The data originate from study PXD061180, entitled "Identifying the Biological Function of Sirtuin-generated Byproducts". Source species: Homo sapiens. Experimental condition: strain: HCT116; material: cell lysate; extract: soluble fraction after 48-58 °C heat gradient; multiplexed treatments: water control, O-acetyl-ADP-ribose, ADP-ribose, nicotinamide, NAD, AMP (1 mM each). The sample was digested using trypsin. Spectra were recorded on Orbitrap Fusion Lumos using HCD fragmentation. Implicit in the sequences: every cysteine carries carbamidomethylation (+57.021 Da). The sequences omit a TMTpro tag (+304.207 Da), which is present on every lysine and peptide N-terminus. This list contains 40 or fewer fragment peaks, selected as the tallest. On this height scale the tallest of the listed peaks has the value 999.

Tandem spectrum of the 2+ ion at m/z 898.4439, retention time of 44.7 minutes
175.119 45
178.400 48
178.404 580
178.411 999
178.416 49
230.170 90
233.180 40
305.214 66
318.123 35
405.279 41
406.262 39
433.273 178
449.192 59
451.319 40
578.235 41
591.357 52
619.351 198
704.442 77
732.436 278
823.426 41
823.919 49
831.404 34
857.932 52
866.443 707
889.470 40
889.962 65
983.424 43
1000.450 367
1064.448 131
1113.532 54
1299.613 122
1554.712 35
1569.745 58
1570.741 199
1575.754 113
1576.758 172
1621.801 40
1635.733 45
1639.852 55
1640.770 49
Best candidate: QWIPLM[Oxidation]EENCR (98%)
Elemental formula: C71[13C]7H123N19[15N]2O23S2
Calculated monoisotopic mass: 1794.8718 Da
Precursor mass error: +0.8 ppm
Intensity explained: 45%
Cleavages seen: 6 of 10
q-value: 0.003
From protein: Bifunctional epoxide hydrolase 2 (EPHX2, P34913)
Organism: Homo sapiens
Measured neutral mass: 1794.873 Da
Peptide ends: one end was not made by the enzyme
Peak labels:
175.119,y1+
449.192,y3+
578.235,y4+
1064.448,y8+
433.273,b1+
619.351,b2+
732.436,b3+
318.123,y2-NH3+
1000.450,y8-CH4SO+
1113.532,y9-CH4SO+
1299.613,y10-CH4SO+
405.279,a1+
591.357,a2+
704.442,a3+
866.443,precursor-CH4SO++
305.214,whole tag